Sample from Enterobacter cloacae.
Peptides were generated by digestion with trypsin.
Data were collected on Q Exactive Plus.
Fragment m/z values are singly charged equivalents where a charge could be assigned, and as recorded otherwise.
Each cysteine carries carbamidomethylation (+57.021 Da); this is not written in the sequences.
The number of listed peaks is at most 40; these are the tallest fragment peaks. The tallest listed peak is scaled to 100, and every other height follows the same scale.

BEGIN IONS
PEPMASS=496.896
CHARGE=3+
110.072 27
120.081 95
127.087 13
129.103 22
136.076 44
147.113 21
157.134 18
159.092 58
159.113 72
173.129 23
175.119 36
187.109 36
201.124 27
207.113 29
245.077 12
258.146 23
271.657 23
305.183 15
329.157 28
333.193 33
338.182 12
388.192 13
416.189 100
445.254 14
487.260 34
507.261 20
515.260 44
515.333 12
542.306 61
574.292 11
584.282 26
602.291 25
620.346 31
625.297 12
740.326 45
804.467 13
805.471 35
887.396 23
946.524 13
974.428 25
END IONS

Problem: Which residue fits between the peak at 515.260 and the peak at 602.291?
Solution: The gap comes to 87.031. The residue that fits is serine (S), residue mass 87.032.

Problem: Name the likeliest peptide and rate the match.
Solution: RGDSVSFDEYWK [very high, 99%]

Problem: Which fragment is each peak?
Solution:
120.081 Imm-F
129.103 y1-H2O
136.076 Imm-Y
147.113 y1
159.092 Imm-W
159.113 int SV-CO
187.109 int SV
245.077 int DE
329.157 b3
333.193 y2
388.192 a4
416.189 b4
487.260 a5
515.260 b5
574.292 a6
584.282 b6-H2O
602.291 b6
625.297 y4
740.326 y5
887.396 y6
974.428 y7

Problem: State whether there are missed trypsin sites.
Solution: The missed-cleavage count is 1, with no cut after R1.

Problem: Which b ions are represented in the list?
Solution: b3, b4, b5 and b6.

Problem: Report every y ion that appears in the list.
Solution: y1, y2, y4, y5, y6 and y7.